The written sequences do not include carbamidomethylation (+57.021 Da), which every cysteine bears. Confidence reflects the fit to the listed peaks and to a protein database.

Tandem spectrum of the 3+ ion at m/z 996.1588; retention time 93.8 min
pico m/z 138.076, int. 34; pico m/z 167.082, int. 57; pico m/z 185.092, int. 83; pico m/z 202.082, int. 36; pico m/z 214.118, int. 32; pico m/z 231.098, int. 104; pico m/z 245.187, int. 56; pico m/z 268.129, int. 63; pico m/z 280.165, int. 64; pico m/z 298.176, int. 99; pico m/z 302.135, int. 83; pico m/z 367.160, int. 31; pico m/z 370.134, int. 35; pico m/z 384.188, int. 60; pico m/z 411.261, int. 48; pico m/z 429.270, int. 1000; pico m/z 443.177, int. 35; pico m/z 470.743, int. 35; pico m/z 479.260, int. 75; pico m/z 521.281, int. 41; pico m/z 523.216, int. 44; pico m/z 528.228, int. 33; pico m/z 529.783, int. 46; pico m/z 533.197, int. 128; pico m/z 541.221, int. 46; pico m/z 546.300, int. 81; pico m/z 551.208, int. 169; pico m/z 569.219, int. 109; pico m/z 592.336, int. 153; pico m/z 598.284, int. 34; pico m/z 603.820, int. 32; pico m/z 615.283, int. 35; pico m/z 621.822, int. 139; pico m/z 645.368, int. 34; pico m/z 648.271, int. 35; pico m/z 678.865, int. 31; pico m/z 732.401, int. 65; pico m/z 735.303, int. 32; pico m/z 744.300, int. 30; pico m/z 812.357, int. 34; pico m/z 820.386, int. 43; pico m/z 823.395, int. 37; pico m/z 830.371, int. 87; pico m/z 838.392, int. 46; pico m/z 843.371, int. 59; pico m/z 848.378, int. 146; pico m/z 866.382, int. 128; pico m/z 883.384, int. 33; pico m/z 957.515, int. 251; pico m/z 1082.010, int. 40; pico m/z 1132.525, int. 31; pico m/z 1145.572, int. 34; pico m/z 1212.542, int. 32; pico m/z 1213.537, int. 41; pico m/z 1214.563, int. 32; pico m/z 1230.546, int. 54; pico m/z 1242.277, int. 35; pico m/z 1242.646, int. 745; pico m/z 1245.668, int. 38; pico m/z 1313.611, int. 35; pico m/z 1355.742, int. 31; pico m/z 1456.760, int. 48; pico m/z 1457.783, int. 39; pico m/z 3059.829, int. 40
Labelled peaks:
546.30	y5
645.37	y6 +V
732.40	y7 +S
957.52	y9 +PQ
479.26	y9++
529.78	y10++ +T
1242.65	y12 +PS
621.82	y12++
1355.74	y13 +I
1456.76	y14 +T
231.10	b2 +TE
302.14	b3 +A
528.23	b5 +PE
744.30	b7 +SE
843.37	b8 +V
1230.55	b12
470.74	y9-NH3++
1212.54	b12-H2O
280.17	internal-IPS-H2O
298.18	internal-IPS
411.26	internal-VTIP
443.18	internal-PESE
598.28	internal-PSTPQS
1213.54	b12-H2O 13C
ID: TEAPESEVSNSVSNVTIPSTPQSVGVNTR
Confidence in the match: 0.99
Modifications: none
Calculated mass: 2985.4527 Da
Precursor mass error: +0.6 ppm
Explained intensity: 41%
Backbone bonds with an ion: 14 of 28
Residues the ladder does not order: T1-E2, P4-E5, S6-E7, S9-V12, S13-V15, P18-S19, P21-Q22, G25-R29

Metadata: Proteolysis: trypsin. Acquired with HCD fragmentation.